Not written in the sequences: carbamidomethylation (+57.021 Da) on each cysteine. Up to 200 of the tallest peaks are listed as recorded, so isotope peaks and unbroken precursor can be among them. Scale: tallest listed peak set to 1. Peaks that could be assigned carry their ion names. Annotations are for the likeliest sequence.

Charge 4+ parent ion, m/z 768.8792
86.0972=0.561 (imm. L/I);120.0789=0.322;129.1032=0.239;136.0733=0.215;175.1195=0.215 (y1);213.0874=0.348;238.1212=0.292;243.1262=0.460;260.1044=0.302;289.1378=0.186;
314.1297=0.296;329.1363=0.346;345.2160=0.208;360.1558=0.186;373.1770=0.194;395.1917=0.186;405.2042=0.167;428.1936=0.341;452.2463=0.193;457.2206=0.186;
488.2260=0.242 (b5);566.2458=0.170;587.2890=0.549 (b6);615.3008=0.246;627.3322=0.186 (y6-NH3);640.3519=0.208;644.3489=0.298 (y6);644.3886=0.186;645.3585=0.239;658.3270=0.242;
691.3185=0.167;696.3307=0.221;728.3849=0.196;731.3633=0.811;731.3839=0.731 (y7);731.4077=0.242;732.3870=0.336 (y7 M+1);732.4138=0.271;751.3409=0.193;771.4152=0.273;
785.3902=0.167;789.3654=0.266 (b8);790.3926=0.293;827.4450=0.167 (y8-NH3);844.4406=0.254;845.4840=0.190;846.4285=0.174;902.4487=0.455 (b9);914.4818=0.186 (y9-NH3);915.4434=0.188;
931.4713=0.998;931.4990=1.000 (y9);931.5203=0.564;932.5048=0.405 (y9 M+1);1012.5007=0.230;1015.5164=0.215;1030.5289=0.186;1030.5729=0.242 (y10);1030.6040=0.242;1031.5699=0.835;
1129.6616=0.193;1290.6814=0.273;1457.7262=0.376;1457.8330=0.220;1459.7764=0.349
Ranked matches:
#1 MGVEAVMALLEGTPDTPACVVSLSGNQAVR	0.90
Mods: only the fixed ones | Elemental formula: C129H218N36O44S3 | Calculated monoisotopic mass: 3071.5090 Da | Precursor mass error: -6.9 ppm | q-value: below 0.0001 | From protein: ATP-dependent 6-phosphofructokinase, muscle type (PFKM, P08237) | Taxon: Homo sapiens | Residues the ladder does not order: M1-A5, M7-A8, L10-V20, S22-L23, G25-V29

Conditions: Organism(s): Homo sapiens. Sample details: material: induced pluripotent stem cells; strain: 32R1-P32. Protease used: trypsin. The data come from TripleTOF 5600.